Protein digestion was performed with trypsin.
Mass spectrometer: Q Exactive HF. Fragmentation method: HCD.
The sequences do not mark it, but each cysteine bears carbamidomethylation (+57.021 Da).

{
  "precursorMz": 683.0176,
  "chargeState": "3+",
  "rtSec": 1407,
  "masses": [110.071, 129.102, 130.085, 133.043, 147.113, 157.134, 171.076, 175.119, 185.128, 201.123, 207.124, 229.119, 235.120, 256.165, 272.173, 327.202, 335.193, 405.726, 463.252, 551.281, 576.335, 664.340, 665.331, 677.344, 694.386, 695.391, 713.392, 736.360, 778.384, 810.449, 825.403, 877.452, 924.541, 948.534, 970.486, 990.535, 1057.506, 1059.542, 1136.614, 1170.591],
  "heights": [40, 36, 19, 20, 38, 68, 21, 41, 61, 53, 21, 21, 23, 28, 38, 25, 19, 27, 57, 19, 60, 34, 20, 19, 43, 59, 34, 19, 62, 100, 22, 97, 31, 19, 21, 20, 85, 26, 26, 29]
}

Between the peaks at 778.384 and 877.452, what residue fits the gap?
gap=99.068; residue=valine (V); residue mass=99.068

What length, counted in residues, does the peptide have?
19 amino acid residues.

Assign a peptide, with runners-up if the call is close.
ALVNHENVISCPHLGASTK, 99%

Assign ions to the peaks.
810.449 = y8+ | 877.452 = b8+ | 1057.506 = y10+ | 157.134 = a2+ | 778.384 = b7+ | 185.128 = b2+ | 576.335 = y6+ | 695.391 = y7-H2O+ | 463.252 = y5+ | 201.123 = IS internal | 110.071 = imm(H) | 147.113 = y1+ | 129.102 = y1-H2O+ | 664.340 = b6+ | 713.392 = y7+ | 1170.591 = y11+ | 405.726 = y8++ | 327.202 = LVN internal | 235.120 = PH internal | 825.403 = y15++ | 970.486 = y9+ | 207.124 = PH-CO internal | 990.535 = b9+ | 133.043 = imm(C(cam)) | 736.360 = b13++ | 677.344 = precursor-NH3+++ | 335.193 = y3+ | 130.085 = y1-NH3+

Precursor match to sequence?
Using the theoretical m/z of 683.0178, one obtains an error of -0.3 ppm.

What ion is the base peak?
The ion y8+ gives the peak at m/z 810.449; it corresponds to the last 8 residues (PHLGASTK), charge 1+.